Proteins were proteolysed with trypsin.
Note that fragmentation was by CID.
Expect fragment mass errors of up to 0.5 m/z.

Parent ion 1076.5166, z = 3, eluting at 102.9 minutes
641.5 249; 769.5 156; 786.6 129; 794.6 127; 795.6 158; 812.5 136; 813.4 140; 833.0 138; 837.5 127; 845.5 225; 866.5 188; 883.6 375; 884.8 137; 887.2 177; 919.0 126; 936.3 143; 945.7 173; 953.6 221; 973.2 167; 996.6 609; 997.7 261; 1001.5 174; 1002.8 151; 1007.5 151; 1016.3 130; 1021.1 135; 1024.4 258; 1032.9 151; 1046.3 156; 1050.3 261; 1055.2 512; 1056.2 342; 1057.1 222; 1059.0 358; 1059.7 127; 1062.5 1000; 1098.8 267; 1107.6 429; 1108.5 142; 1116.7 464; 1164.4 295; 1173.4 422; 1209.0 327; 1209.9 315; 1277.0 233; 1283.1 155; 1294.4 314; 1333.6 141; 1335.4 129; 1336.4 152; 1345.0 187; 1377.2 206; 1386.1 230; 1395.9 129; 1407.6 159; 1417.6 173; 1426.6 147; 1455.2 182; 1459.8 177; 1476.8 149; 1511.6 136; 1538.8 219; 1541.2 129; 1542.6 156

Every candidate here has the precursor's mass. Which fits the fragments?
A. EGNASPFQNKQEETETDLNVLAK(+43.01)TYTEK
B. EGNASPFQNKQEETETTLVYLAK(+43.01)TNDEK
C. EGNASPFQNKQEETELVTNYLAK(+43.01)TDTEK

A

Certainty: 90%
Fragment matches: 996.6 [y8] | 1116.7 [b20++] | 1107.6 [b20-H2O++] | 1173.4 [b21++] | 883.6 [y7] | 1209.0 [b22++] | 1294.4 [b23++] | 997.7 [y8 isotope] | 641.5 [y5] | 845.5 [b15++] | 953.6 [b17++] | 1538.8 [y13] | 866.5 [y7-NH3] | 1345.0 [b24++] | 887.2 [b16-H2O++] | 1459.8 [b13] | 1476.8 [b26++] | 1426.6 [b25++] | 813.4 [b8-H2O] | 812.5 [y6]